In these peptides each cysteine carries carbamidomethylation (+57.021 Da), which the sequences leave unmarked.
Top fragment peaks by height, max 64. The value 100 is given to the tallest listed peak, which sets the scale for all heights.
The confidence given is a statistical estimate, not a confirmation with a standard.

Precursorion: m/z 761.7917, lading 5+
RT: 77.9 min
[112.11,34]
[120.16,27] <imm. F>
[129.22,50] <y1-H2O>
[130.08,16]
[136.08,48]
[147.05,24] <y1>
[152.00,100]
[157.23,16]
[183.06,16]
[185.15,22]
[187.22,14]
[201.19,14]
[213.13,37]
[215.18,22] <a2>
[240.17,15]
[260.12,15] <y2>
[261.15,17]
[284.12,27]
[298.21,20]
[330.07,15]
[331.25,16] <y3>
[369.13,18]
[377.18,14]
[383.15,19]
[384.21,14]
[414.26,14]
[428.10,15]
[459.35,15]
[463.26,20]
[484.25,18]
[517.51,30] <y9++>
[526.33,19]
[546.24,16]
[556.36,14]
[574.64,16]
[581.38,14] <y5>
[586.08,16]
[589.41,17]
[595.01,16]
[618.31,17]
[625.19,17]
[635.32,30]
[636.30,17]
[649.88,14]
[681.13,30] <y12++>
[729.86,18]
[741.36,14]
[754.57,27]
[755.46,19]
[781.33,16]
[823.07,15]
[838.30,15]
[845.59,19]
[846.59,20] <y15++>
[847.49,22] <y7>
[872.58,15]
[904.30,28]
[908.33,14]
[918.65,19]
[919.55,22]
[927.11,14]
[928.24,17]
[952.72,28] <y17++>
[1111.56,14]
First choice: ELEKLEN[Deamidated]SLGGIKDM[Oxidation]GGLPDALFVIDADHEHIAIK
Probability correct: 50%
Lower-ranked matches: ELEKLENSLGGIKDM[Oxidation]GGLPDALFVIDADHEHIAIK via the M+1 peak, probability 20%
Precursor neutral mass: 3803.922 Da

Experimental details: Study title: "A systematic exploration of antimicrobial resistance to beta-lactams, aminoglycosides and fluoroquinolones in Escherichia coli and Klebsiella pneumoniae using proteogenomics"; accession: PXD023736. The sample material stems from Escherichia coli. Sample details: material: cell pellet; medium: Mueller-Hinton II broth; time: overnight culture. Digestion was done with trypsin. Acquisition details: instrument Orbitrap Fusion Lumos, fragmentation HCD. Fragment m/z values are accurate only to about 0.5.